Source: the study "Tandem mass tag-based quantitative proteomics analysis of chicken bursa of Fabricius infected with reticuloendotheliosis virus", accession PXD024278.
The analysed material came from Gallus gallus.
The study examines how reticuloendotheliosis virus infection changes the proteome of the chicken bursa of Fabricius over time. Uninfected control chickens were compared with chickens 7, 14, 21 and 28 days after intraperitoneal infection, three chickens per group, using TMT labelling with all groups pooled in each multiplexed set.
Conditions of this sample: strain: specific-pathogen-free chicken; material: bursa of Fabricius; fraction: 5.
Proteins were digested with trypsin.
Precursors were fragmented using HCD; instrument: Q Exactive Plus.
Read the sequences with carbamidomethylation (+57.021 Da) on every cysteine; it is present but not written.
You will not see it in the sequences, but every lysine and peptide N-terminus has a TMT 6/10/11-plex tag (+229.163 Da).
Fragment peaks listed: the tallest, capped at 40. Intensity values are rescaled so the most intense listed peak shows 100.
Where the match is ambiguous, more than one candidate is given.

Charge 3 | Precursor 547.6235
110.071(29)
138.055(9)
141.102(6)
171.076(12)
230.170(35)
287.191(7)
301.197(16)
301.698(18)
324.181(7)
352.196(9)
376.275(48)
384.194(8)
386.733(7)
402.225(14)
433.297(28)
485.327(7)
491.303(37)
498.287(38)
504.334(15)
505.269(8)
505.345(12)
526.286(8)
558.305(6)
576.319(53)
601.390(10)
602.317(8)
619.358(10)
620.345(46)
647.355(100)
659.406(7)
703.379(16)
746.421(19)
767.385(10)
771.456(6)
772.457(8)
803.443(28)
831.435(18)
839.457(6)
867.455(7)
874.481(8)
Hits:
* STSAAVGAM(+15.99)EDK, probability 0.99
PTMs: oxidation on M9
Chemical formula: C62[13C]8H119N15[15N]2O25S
Calculated mass: 1639.8493 Da
Error: -0.4 ppm
Bonds covered: 8 of 11
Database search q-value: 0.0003
Protein: Testin (TES, Q90YH9)
Residues: 214-225
Neutral mass: 1639.849 Da
Stretches of unproven order: S1-A4
Peak labels: y1 (376.275), y2 (491.303), y3 (620.345), y4 (767.385), y4^2 (384.194), b4 (576.319), b5 (647.355), b6 (746.421), b7 (803.443), b8 (874.481), y4-64 (703.379), y4-64^2 (352.196), y6-64 (831.435), b4-18 (558.305), a5 (619.358), whole tag (230.170)